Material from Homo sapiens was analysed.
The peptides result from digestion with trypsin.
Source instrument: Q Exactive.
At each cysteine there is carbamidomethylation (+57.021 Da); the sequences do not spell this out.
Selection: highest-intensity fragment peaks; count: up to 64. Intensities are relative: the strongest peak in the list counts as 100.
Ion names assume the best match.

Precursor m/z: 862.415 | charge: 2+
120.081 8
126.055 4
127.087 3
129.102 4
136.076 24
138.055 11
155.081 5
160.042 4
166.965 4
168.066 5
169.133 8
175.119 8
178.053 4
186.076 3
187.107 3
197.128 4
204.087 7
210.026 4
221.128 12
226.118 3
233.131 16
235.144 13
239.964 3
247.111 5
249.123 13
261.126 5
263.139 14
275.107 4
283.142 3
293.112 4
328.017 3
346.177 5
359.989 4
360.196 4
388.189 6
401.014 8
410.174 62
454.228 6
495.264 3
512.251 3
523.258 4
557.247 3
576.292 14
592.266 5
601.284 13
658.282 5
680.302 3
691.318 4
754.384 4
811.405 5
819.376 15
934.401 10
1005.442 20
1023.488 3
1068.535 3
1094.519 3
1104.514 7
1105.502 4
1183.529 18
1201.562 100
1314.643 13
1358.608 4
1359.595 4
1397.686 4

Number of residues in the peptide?
The peptide is 14 residues long.

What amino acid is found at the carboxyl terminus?
That is arginine (R).

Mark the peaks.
[(175.119, "y(1)"), (576.292, "y(4)"), (691.318, "y(5)"), (819.376, "y(6)"), (934.401, "y(7)"), (1005.442, "y(8)"), (1104.514, "y(9)"), (1201.562, "y(10)"), (601.284, "y(10)++"), (1314.643, "y(11)"), (263.139, "b(2)"), (410.174, "b(3)"), (523.258, "b(4)"), (1397.686, "y(12)-CH4SO"), (346.177, "b(3)-CH4SO"), (235.144, "a(2)"), (495.264, "a(4)"), (169.133, "PV-CO internal"), (197.128, "PV internal"), (233.131, "M[Oxidation]L-CO internal"), (247.111, "VM[Oxidation] internal"), (261.126, "M[Oxidation]L internal"), (360.196, "VM[Oxidation]L internal"), (136.076, "immonium Y")]

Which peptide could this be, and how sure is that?
- YVM[Oxidation]LPVADQDQCIR (near certain)

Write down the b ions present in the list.
b2, b3 and b4.

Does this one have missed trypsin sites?
No missed cleavages.

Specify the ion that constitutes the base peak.
m/z: 1201.562 | Ion: y(10) | Description: the last 10 residues (PVADQDQCIR), charge 1+